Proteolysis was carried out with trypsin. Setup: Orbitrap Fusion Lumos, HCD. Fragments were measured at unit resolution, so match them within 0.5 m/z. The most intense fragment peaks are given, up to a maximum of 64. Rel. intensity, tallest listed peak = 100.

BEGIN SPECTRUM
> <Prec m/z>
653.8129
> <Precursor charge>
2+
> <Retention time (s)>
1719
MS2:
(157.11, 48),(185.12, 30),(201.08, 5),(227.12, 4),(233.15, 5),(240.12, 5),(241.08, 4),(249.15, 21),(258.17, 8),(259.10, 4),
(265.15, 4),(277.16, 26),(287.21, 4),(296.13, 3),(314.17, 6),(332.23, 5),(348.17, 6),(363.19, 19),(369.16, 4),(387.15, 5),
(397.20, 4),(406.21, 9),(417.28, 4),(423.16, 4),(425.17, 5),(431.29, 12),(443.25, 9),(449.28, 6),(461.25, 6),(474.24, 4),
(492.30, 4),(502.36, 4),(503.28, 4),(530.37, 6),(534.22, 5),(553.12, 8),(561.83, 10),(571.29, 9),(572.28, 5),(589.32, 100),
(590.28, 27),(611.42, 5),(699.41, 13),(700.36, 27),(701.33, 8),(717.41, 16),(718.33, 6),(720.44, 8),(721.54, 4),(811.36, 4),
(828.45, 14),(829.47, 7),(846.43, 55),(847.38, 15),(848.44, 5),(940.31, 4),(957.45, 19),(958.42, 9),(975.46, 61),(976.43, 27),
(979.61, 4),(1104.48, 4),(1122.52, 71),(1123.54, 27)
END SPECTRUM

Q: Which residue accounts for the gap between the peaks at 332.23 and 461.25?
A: Observed 129.02, residue mass 129.04, matched to glutamate (E).

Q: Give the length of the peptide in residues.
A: The peptide is 11 residues long.

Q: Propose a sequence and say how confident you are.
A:
#1 ALFEEQPESEK (99%)

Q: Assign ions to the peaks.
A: y3 = 363.19, y4 = 492.30, y5 = 589.32, y6 = 717.41, y7 = 846.43, y8 = 975.46, y9 = 1122.52, y9++ = 561.83, b2 = 185.12, b3 = 332.23, b4 = 461.25, b6 = 718.33, y2-H2O = 258.17, y4-H2O = 474.24, y5-H2O = 571.29, y6-H2O = 699.41, y7-H2O = 828.45, y8-H2O = 957.45, y9-H2O = 1104.48, b3-H2O = 314.17, b4-H2O = 443.25, a2 = 157.11, b6-H2O or y6-NH3 = 700.36, y7 M+1 = 847.38, y8 M+1 = 976.43, y9 M+1 = 1123.54

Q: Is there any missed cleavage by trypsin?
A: It has none.